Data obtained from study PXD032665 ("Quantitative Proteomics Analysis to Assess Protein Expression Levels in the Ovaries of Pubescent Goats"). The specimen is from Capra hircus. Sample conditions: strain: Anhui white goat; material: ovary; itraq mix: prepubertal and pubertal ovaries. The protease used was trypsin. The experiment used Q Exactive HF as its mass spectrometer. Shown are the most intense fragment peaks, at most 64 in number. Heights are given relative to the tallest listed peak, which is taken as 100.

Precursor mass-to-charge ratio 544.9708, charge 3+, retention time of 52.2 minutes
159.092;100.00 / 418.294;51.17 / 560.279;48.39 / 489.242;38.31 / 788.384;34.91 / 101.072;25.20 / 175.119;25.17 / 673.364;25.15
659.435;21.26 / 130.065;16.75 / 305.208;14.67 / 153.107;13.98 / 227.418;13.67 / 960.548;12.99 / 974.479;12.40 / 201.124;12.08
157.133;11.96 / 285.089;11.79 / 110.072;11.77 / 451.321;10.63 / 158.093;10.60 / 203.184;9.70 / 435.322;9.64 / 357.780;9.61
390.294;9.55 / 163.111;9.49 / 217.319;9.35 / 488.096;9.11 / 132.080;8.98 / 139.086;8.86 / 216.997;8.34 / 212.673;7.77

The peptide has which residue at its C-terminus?
Arginine, symbol R.

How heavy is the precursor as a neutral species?
1631.891 Da = 3 × (m/z − 1.00728).

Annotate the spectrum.
175.119,y1 +R
489.242,y4 +GQE
560.279,y5 +A
673.364,y6 +I
788.384,y7 +D
974.479,y8 +W
418.294,b1 +(itraq8)-L
659.435,b3 +QL
960.548,b5 +WD
158.093,y1-NH3
101.072,imm Q
159.092,imm W

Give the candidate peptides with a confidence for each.
* (itraq8)-LQLWDIAGQER	0.99

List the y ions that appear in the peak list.
y1, y4, y5, y6, y7 and y8.

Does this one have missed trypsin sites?
Missed cleavages: none.

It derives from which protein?
Ras-related protein Rab (RAB32, A0A452EKZ1), residues 78 to 88 (shared; other genes: 2).

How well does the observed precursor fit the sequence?
The theoretical m/z is 544.9719, which gives an error of -2.0 ppm.